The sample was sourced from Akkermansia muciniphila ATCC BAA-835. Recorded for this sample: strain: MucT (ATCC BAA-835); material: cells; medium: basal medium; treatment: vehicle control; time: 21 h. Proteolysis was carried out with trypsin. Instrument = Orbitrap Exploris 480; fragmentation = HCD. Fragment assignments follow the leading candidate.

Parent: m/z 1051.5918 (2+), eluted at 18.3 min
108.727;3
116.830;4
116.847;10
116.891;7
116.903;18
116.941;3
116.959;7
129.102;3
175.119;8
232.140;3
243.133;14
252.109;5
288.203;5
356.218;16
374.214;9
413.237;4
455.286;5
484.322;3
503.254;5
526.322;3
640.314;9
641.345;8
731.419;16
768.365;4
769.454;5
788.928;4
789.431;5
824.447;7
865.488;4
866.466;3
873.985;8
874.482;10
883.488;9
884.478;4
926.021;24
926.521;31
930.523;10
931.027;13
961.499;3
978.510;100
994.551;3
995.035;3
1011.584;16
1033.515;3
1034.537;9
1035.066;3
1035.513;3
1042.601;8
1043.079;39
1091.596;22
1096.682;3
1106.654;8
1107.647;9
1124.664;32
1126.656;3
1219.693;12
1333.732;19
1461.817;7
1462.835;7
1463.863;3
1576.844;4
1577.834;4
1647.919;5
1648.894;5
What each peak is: y9 at 978.510 | prec-NH3²⁺ at 1043.079 | b10 at 1124.664 | y10 at 1091.596 | y12 at 1333.732 | b3 at 356.218 | y13²⁺ at 731.419 | b9 at 1011.584 | b2 at 243.133 | y17²⁺ M+1 at 931.027 | y11 at 1219.693 | y17²⁺ at 930.523 | y16²⁺ M+1 at 874.482 | y4 at 374.214 | b8 at 883.488 | b10-NH3 at 1107.647 | y6 at 640.314 | b10-H2O at 1106.654 | y1 at 175.119 | y16²⁺ at 873.985 | b6 at 641.345 | y15²⁺ at 824.447 | y13 at 1461.817 | b4 at 455.286 | y5 at 503.254 | b7 at 769.454 | y14²⁺ M+1 at 789.431 | y14 M+1 at 1577.834 | b8-H2O at 865.488 | y14 at 1576.844 | y7 at 768.365 | y14²⁺ at 788.928 | internal EIVA at 413.237 | b9-NH3 at 994.551 | y2 at 232.140 | b5 at 526.322 | internal KNKI at 484.322 | b8-NH3 at 866.466 | y18²⁺ at 995.035
Rank 1: LEIVADKNKIPLQHEAAGR, 0.99
Calculated mass: 2101.1644 Da
Precursor error: +2.2 ppm
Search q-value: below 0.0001
Species: Akkermansia muciniphila
Measured neutral mass: 2101.169 Da
Residues whose order the peaks leave open: P11-L12